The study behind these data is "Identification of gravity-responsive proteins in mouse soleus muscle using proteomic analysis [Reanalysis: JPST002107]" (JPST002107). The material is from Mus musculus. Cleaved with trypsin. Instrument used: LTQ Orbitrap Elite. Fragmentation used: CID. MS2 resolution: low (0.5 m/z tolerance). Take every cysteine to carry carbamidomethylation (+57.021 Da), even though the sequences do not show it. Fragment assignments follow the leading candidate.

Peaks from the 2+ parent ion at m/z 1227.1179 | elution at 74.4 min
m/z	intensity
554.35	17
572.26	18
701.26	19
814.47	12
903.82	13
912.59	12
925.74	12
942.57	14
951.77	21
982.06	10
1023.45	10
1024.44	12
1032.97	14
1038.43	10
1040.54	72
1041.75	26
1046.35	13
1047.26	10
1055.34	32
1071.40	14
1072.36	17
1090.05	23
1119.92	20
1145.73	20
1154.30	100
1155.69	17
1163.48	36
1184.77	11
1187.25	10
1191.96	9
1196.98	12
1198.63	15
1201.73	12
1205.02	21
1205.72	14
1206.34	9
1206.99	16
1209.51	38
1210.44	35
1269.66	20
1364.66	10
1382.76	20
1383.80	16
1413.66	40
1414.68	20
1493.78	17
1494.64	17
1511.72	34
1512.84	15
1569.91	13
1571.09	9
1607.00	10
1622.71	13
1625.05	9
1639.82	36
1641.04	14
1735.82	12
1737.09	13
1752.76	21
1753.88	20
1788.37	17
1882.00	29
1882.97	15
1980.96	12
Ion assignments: b5-H2O (554.35), b5 (572.26), b6 (701.26), b7 (814.47), b8 (942.57), b17(2+) (1032.97), y8 (1040.54), y17(2+) (1055.34), b9 (1071.40), b19(2+) (1154.30), y9 (1155.69), y10 (1269.66), y11-H2O (1364.66), y11 (1382.76), y11+i (1383.80), b12 (1413.66), b12+i (1414.68), y12-H2O (1493.78), y12-H2O+i (1494.64), y12 (1511.72), y12+i (1512.84), b13 (1569.91), b13+i (1571.09), y13 (1639.82), y14-NH3 (1735.82), y14 (1752.76), y14+i (1753.88), y15 (1882.00), y15+i (1882.97), y16 (1980.96)
Peptide call: TNEKVELQELNDRFANYIEK
Match probability: 99%
PTMs: none
Calculated mass: 2452.2234 Da
Mass error: -0.9 ppm
Explained intensity: 57%
Bonds covered: 13 of 19
From protein: Desmin (Des, P31001)
Taxon: Mus musculus
Observed mass: 2452.221 Da